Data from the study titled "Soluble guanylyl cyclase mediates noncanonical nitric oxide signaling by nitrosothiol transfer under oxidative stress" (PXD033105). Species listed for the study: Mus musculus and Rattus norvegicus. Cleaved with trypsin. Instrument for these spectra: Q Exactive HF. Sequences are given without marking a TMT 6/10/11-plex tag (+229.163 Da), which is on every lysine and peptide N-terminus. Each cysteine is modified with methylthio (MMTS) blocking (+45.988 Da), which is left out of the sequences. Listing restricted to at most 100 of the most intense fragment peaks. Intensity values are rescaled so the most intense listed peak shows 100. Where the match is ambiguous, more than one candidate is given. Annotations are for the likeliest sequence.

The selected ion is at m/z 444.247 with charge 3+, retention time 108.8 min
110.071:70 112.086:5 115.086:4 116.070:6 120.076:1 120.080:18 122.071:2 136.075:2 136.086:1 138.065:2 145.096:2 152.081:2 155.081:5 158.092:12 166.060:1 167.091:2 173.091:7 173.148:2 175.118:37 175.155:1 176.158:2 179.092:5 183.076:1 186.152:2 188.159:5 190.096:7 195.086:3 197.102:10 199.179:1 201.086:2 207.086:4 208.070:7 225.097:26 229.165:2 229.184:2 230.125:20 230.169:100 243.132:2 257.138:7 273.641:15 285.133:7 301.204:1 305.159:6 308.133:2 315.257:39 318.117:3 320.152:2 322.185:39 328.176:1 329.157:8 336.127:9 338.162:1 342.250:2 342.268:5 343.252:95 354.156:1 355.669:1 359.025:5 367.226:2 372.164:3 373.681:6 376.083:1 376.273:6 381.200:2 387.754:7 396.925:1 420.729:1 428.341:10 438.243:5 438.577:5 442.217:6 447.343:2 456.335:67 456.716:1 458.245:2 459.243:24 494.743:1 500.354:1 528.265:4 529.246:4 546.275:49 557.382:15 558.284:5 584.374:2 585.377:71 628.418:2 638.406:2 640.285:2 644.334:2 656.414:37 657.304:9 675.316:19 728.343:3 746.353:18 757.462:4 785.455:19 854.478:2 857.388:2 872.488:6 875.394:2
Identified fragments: 175.118 y(1), 322.185 y(2), 459.243 y(3), 230.125 y(3)^2+, 546.275 y(4), 273.641 y(4)^2+, 675.316 y(5), 338.162 y(5)^2+, 746.353 y(6), 373.681 y(6)^2+, 875.394 y(7), 494.743 y(8)^2+, 343.252 b(1), 456.335 b(2), 585.377 b(3), 656.414 b(4), 785.455 b(5), 872.488 b(6), 158.092 y(1)-NH3, 305.159 y(2)-NH3, 442.217 y(3)-NH3, 528.265 y(4)-H2O, 529.246 y(4)-NH3, 657.304 y(5)-H2O, 329.157 y(5)-H2O^2+, 728.343 y(6)-H2O, 857.388 y(7)-H2O, 638.406 b(4)-H2O, 854.478 b(6)-H2O, 315.257 a(1), 428.341 a(2), 557.382 a(3), 628.418 a(4), 757.462 a(5), 438.243 parent-H2O^3+, 173.091 EA-CO internal, 183.076 EA-H2O internal, 197.102 SH-CO internal, 201.086 EA internal, 207.086 SH-H2O internal, 225.097 SH internal, 243.132 LE internal, 257.138 HF-CO internal, 285.133 HF internal, 354.156 SHF-H2O internal, 372.164 SHF internal, 110.071 imm. H, 112.086 imm. R-NH3, 120.080 imm. F, 230.169 whole tag, 438.577 parent-H2O^3+ iso1
Suggested sequence: LLEAQ(+0.98)SHFR - 0.99
PTMs: deamidation on Q5
Formula: C57[13C]4H96N15[15N]O17
Calculated monoisotopic mass: 1329.7244 Da
Intensity explained: 87%
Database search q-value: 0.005
Precursor neutral mass: 1329.719 Da
Residues the ladder does not order: none